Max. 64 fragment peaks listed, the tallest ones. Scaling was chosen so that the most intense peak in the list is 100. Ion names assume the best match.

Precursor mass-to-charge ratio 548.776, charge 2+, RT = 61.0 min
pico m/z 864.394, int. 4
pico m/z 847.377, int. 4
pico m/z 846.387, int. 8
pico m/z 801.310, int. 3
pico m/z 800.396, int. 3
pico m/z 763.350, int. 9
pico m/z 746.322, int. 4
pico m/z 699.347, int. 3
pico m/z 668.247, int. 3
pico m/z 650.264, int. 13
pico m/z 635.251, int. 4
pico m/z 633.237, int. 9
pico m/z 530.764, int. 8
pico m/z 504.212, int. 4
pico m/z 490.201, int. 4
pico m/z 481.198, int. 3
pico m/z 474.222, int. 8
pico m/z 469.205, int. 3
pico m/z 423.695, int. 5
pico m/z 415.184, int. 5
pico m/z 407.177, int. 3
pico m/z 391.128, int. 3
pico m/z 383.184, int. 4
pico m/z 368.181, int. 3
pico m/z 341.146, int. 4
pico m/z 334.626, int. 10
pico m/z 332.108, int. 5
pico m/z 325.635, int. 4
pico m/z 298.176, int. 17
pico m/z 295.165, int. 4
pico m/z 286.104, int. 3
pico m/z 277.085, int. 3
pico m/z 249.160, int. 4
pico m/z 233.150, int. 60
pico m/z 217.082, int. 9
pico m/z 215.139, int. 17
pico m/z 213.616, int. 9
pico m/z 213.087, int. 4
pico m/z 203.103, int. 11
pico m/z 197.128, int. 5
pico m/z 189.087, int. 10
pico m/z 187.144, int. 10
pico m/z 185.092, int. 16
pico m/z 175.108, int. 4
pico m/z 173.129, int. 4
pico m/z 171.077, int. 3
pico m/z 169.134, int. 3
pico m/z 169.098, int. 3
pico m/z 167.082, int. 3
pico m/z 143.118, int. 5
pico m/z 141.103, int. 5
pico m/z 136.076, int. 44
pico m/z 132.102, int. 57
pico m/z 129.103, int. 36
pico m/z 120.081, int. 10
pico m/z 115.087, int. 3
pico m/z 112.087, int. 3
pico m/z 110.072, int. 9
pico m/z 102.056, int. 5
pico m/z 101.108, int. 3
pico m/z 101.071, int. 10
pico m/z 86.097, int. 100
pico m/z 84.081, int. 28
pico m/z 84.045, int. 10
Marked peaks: y(1) 132.102; y(2) 233.150; b(3) 407.177; b(5) 650.264; b(5)^2+ 325.635; b(6) 763.350; b(7) 864.394; y(2)-H2O 215.139; b(5)-NH3 633.237; b(6)-CH4SO 699.347; b(6)-NH3 746.322; b(7)-CH4SO 800.396; b(7)-H2O 846.387; b(7)-NH3 847.377; b(7)-H2O^2+ 423.695; b(8)-H2O^2+ 474.222; a(1) 101.108; internal-TT-CO 175.108; internal-TT-H2O 185.092; internal-TT 203.103; internal-M(+15.99)E 277.085; internal-M(+15.99)EN 391.128; internal-M(+15.99)ENL 504.212; imm E-H2O 84.045; imm K-NH3 84.081; imm L/I 86.097; imm E 102.056
Putative peptide: KMM(+15.99)ENLTTL
Confidence in the match: 70%
Next best: KM(+15.99)MENLTTL - 25%
Localization is not certain.
From protein: Leucine-rich repeat-containing protein 40 (LRRC40, Q9H9A6)
Residues: 539-547
Taxon: Homo sapiens
Observed mass: 1095.537 Da

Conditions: Source organism: Homo sapiens. Sample details: strain: HAP1; material: cultured cells; extract: HLA class I immunopeptides (W6/32 immunoprecipitation). The peptides under study were measured in the absence of a protease digestion step. Instrument: Q Exactive HF; fragmentation: HCD.